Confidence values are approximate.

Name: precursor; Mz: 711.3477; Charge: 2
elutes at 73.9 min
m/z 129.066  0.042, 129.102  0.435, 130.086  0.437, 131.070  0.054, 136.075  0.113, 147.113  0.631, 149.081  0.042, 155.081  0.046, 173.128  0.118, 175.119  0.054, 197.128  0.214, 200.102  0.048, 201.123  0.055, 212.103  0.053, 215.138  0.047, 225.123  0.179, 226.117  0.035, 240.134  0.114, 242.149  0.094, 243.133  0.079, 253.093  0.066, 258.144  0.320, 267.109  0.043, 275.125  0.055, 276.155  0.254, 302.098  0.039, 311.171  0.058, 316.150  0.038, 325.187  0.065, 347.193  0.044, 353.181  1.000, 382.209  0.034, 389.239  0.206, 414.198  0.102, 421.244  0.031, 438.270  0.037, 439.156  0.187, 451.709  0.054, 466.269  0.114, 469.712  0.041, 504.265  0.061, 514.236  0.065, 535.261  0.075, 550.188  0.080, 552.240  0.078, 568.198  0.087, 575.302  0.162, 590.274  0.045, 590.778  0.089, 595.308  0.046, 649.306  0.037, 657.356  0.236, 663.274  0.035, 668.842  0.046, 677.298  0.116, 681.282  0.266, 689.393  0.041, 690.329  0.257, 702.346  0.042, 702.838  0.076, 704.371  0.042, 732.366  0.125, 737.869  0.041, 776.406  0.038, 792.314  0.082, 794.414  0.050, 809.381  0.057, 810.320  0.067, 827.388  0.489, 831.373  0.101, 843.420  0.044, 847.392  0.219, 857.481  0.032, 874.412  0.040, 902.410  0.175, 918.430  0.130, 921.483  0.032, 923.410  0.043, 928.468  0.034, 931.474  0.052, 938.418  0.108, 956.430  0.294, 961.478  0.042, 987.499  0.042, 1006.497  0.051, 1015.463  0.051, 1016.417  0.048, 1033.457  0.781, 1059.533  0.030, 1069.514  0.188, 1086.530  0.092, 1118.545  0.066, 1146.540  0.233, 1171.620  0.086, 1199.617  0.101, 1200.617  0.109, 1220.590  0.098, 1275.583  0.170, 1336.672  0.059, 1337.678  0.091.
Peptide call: (-17.03)-QLQLEHDADLEK (prob. 99%)
Modifications: cyclisation to pyroglutamate on the N-terminus | Monoisotopic mass: 1420.6834 Da | Error: -1.8 ppm | Matched intensity: 68% | Precursor neutral mass: 1420.681 Da | Order not fixed by the main ion series: Q1-L2
Ions assigned: 353.18 = b3 | 1033.46 = b9 | 147.11 = y1 | 827.39 = y7 | 130.09 = y1-NH3 | 129.10 = y1-H2O | 258.14 = y2-H2O | 956.43 = y8 | 690.33 = y6 | 276.16 = y2 | 1146.54 = b10 | 847.39 = b7 | 197.13 = a2 | 389.24 = y3 | 1069.51 = y9 | 439.16 = internal-HDAD | 225.12 = b2 | 1275.58 = b11 | 575.30 = y5 | 918.43 = b8 | 732.37 = b6 | 466.27 = b4 | 938.42 = y8-H2O | 414.20 = y7^2+ | 242.15 = internal-LQ | 590.78 = y10-NH3^2+ | 243.13 = internal-LE | 702.84 = precursor-NH3^2+ | 535.26 = y9^2+ | 1118.55 = a10 | 253.09 = internal-HD | 325.19 = a3 | 504.27 = y4 | 809.38 = y7-H2O | 215.14 = internal-LE-CO | 595.31 = b5 | 267.11 = internal-EH | 704.37 = a6 | 702.35 = precursor-H2O^2+ | 469.71 = y8-H2O^2+ | 302.10 = internal-DAD | 438.27 = a4
Probable co-eluting peptide: RDQNYPGAIAIHHPNVAEK (3+), giving 347.19 = y3 | 514.24 = b4 | 657.36 = y6 | 677.30 = b5 | 794.41 = y7 | 831.37 = b7 | 902.41 = b8 | 931.47 = y8 | 1086.53 = b10 | 1199.62 = b11 | 1336.67 = b12

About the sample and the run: The sample was obtained from Marchantia polymorpha. Protease for the digest: trypsin. Fragment spectra were generated by HCD and measured on Orbitrap Exploris 480.